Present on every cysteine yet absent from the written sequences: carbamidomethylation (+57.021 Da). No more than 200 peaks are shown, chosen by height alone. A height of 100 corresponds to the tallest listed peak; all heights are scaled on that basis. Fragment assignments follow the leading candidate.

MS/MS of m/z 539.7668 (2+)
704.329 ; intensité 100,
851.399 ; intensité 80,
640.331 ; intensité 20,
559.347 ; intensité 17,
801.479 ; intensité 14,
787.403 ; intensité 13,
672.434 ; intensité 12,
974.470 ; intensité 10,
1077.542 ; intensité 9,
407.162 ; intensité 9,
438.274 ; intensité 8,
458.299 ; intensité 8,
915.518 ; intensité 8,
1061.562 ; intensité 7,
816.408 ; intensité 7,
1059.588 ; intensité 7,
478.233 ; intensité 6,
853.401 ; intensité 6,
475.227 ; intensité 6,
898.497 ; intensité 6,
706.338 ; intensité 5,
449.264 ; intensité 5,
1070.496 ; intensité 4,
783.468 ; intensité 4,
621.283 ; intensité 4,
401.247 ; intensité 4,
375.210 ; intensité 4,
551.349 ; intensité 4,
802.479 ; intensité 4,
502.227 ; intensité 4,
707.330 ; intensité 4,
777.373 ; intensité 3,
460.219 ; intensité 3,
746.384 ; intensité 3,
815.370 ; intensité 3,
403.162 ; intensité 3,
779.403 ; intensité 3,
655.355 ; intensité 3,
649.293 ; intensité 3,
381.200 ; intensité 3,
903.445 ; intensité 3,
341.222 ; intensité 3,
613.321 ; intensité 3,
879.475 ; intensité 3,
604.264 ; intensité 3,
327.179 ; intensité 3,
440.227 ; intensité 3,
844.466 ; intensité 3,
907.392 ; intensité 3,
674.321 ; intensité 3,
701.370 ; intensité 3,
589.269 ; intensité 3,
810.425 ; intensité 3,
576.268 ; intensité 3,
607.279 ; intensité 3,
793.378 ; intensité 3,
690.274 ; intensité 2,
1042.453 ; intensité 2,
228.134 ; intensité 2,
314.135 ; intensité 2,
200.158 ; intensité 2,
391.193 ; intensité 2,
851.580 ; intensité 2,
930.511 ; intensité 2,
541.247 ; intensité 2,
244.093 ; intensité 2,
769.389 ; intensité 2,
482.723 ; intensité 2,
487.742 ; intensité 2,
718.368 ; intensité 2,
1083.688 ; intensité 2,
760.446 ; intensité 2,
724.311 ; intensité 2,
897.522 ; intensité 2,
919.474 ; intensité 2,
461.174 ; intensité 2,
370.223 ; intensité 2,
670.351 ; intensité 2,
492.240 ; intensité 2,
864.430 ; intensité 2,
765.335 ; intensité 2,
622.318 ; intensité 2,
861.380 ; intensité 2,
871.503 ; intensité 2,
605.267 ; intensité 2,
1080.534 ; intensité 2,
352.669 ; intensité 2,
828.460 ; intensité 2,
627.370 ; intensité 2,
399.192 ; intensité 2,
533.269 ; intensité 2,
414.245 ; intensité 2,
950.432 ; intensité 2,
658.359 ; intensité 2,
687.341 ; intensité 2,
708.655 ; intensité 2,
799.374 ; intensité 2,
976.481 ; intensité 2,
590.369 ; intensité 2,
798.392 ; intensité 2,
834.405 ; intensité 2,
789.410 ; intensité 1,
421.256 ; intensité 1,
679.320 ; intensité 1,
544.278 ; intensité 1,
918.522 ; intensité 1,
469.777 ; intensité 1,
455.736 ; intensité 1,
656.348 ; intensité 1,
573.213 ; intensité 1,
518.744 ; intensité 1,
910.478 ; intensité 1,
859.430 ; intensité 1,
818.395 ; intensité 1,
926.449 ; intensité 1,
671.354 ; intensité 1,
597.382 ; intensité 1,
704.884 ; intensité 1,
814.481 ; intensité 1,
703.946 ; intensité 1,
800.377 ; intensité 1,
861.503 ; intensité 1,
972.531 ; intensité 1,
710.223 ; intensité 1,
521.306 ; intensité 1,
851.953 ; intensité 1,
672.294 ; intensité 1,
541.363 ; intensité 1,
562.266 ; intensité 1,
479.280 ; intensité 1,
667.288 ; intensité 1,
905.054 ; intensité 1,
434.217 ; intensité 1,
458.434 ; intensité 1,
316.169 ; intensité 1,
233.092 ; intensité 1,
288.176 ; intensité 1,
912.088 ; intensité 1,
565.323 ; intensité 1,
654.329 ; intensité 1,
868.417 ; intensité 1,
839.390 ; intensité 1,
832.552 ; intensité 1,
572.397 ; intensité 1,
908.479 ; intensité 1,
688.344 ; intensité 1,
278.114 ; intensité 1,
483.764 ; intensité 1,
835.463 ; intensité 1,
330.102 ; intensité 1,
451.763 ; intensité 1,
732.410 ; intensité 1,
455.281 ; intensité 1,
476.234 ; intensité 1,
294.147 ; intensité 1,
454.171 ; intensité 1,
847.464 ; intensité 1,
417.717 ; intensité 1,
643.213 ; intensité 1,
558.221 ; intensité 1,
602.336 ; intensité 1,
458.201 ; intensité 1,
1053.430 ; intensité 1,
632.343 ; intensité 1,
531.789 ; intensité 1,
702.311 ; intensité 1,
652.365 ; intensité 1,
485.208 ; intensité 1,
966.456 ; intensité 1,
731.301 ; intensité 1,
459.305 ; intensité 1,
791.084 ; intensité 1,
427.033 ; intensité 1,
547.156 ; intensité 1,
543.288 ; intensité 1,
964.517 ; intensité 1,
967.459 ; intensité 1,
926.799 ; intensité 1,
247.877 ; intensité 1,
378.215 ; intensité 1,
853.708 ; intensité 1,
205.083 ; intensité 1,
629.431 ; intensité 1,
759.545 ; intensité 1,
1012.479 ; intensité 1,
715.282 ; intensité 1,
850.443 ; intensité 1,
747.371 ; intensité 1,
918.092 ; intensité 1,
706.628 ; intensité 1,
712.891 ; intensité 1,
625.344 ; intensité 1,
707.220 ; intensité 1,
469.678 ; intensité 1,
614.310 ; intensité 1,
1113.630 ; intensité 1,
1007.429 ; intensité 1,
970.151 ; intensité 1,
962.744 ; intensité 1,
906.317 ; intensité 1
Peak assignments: y2 +M(ox)K at 294.147; y4 +SP at 478.233; y5 +E at 607.279; y6 +P at 704.329; y6 2+ at 352.669; y7 +F at 851.399; b2 +NI at 228.134; b3 +F at 375.210; y4-H2O at 460.219; y5-H2O at 589.269; y6-CH4SO at 640.331; y7-CH4SO at 787.403; b8-CH4SO at 868.417; internal PES at 314.135; internal ESPM(ox) at 461.174; internal PESPM(ox) at 558.221
Proposed peptide: NIFPESPM(ox)K
Probability correct: 85%
Mods: oxidation on M8 | Formula: C48H75N11O15S | Precursor error: +2.4 ppm | Matched intensity: 38% | Bond coverage: 5 of 8 | Observed mass: 1077.519 Da | Residues the ladder does not order: N1-I2, S6-P7, M8-K9

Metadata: The sample was obtained from Phytophthora nicotianae. Sample conditions: material: zoospore flagella membrane fraction; time: zoospore stage; medium: V8 liquid medium, then 2% water agar for 7 days, zoospores released in water; extract: membrane-enriched (Mem-PER), SDS-PAGE gel band in-gel tryptic digest. Digested with trypsin. Which instrument? timsTOF Pro.